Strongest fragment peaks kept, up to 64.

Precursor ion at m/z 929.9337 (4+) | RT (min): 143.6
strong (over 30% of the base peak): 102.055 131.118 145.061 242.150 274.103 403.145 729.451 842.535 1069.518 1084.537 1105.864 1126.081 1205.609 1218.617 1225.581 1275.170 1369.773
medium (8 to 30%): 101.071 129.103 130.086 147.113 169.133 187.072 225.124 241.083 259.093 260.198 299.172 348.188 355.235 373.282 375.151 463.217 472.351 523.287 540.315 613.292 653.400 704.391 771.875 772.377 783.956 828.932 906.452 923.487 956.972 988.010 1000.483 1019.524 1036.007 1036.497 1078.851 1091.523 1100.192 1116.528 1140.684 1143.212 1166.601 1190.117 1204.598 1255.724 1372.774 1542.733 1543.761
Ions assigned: imm(Q) = 101.071 | imm(E) = 102.055 | y1-H2O = 129.103 | y1-NH3 = 130.086 | b2 = 145.061 | y1 = 147.113 | b3 = 274.103 | y3 = 348.188 | a4 = 375.151 | b4 = 403.145 | y4 = 463.217 | y6 = 704.391 | y13++ = 771.875 | y13++ 13C = 772.377 | y8 = 906.452 | y16++ = 956.972 | y17++ = 1000.483 | y9 = 1019.524 | y18++ = 1036.007 | y19-NH3++ = 1091.523 | y10 = 1166.601 | y13 = 1542.733
Best candidate: SGEEPSEAVDKM[+15.9949]IEQASEQITQM[+15.9949]FLSDKIDSNK
Estimated probability: 0.90
Could also be: none close
Modifications: oxidation on M12 and oxidation on M23
Chemical formula: C154H250N40O62S2
Matched intensity: 29%
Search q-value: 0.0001
Protein: Mitochondrial escape protein 2 (YME2, P32843)
Protein positions: 672-704
Species: Saccharomyces cerevisiae
Residues the ladder does not order: S1-G2, P5-Q15, E18-I20, T21-M23, S26-D27, K28-I29, S31-N32

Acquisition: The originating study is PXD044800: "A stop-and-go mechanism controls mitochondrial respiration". The sample originates from Saccharomyces cerevisiae. Protease for the digest: trypsin. The measurements were made on Orbitrap Exploris 480.